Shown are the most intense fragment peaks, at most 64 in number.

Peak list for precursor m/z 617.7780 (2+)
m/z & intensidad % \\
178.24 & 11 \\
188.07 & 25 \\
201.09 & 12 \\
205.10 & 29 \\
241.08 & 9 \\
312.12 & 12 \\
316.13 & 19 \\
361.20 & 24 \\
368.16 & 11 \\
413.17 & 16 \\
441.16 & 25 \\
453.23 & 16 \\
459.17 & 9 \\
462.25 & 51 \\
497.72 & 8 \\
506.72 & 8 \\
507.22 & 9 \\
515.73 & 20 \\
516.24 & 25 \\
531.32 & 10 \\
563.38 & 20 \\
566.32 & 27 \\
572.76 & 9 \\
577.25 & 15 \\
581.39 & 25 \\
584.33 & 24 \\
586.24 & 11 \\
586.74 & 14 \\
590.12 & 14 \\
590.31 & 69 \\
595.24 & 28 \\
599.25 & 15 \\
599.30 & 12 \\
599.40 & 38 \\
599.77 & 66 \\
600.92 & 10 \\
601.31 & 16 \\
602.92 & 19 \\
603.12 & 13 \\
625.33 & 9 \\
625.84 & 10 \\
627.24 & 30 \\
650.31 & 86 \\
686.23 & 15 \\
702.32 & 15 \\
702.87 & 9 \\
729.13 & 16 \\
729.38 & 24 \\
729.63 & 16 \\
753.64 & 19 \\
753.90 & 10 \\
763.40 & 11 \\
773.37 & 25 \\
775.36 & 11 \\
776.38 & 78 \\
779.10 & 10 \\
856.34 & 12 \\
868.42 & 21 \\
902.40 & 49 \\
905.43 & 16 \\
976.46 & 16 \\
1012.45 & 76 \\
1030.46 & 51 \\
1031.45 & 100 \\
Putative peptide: EEAEWQTRW (confidence 99%)
PTMs: none
Formula: C55H75N15O18
Theoretical neutral mass: 1233.5415 Da
Mass error: -0.0 ppm
Explained intensity: 37%
Backbone bonds with an ion: 7 of 8
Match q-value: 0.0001
From protein: Oxysterol-binding protein-related protein 2 (OSBPL2, Q9H1P3)
Protein positions: 440-448
Residues the ladder does not order: none
Fragment ions:
ion	m/z
y5	776.38
b8-H2O	1012.45
y4	590.31
b8	1030.46
y3	462.25
b5-H2O	627.24
y1	205.10
b8(2+) 13C	516.24
b4-H2O	441.16
y2	361.20
b8(2+)	515.73
y7	976.46
y6	905.43
b7-H2O	856.34
b3-H2O	312.12
b4	459.17
b2-H2O	241.08
b8-NH3(2+)	507.22
b8-H2O(2+)	506.72

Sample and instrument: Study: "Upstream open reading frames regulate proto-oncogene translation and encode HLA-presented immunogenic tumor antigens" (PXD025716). This sample is of Homo sapiens origin. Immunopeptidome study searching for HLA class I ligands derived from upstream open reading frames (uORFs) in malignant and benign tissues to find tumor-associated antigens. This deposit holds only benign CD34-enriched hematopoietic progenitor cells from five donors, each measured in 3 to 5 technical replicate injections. Sample conditions: material: CD34-enriched hematopoietic progenitor cells from mobilized blood; clinical group: benign (no hematological malignancy); extract: HLA class I peptides (W6/32 immunoaffinity); method: nano-LC-MS/MS, Orbitrap Fusion Lumos, CID, positive. No enzymatic digestion preceded the measurement of these peptides. For these spectra the fragmentation method was CID.